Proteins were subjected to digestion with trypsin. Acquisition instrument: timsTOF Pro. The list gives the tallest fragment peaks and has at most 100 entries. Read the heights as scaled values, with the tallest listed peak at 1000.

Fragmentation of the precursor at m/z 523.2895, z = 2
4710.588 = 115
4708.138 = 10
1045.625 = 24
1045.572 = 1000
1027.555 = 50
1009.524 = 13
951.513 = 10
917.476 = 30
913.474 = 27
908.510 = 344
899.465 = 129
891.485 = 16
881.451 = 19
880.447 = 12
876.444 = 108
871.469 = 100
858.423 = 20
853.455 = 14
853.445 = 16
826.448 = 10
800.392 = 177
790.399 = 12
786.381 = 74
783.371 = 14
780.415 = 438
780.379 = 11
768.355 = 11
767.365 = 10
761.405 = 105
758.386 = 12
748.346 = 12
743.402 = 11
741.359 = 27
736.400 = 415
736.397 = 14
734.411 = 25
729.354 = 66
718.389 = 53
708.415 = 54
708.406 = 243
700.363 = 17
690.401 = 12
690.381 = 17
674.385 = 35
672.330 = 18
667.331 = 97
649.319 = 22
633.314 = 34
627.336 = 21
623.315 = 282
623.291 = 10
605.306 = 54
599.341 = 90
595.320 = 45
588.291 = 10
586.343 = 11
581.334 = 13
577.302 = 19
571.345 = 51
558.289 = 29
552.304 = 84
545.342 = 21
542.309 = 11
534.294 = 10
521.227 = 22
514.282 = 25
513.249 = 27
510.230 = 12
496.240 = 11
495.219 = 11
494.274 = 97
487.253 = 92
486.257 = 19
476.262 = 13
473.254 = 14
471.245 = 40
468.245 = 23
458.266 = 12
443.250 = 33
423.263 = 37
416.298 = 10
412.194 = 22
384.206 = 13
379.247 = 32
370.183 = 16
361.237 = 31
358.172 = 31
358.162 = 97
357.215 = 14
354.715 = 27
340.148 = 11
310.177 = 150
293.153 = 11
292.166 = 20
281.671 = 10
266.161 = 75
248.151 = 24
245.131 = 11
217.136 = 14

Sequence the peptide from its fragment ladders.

The precursor m/z of 523.2895 at charge 2+ translates to a neutral mass of 1044.564 Da.

We read the y series from the C-terminus, starting from water plus a proton (19.018):
y2 310.177: +291.159 = a gap, perhaps K + Y
y3 423.263: +113.086 = L/I
y4 552.304: +129.041 = E
y5 667.331: +115.027 = D
y6 780.415: +113.084 = L/I
y7 908.510: +128.095 = K
Intact peptide (MH+) less the final y ion: 137.06 = H

b ladder, starting at 1.007 for a proton, read from the N-terminus:
b2 266.161: +265.154 = a gap, perhaps H + K
b3 379.247: +113.086 = L/I
b4 494.274: +115.027 = D
b5 623.315: +129.041 = E
b6 736.400: +113.085 = L/I
b7 899.465: +163.065 = Y
From the last b ion to the whole peptide (MH+ - H2O): 128.10 = K

Match = HKLDEIYK, mass (calc.) = 1044.560 Da. These steps cannot tell L from I.

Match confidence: near certain
Matched peaks: [(248.151, "b2-H2O"), (266.161, "b2"), (292.166, "y2-H2O"), (293.153, "y2-NH3"), (310.177, "y2"), (340.148, "internal LDE-H2O"), (357.215, "internal KLD"), (358.162, "internal LDE"), (361.237, "b3-H2O"), (379.247, "b3"), (423.263, "y3"), (471.245, "internal LDEI"), (476.262, "b4-H2O"), (486.257, "internal KLDE"), (494.274, "b4"), (514.282, "p-H2O^2+"), (521.227, "internal DEIY"), (534.294, "y4-H2O"), (552.304, "y4"), (595.320, "a5"), (605.306, "b5-H2O"), (623.315, "b5"), (649.319, "y5-H2O"), (667.331, "y5"), (708.406, "a6"), (718.389, "b6-H2O"), (736.400, "b6"), (780.415, "y6"), (871.469, "a7"), (881.451, "b7-H2O"), (891.485, "y7-NH3"), (899.465, "b7"), (908.510, "y7"), (1045.572, "p")]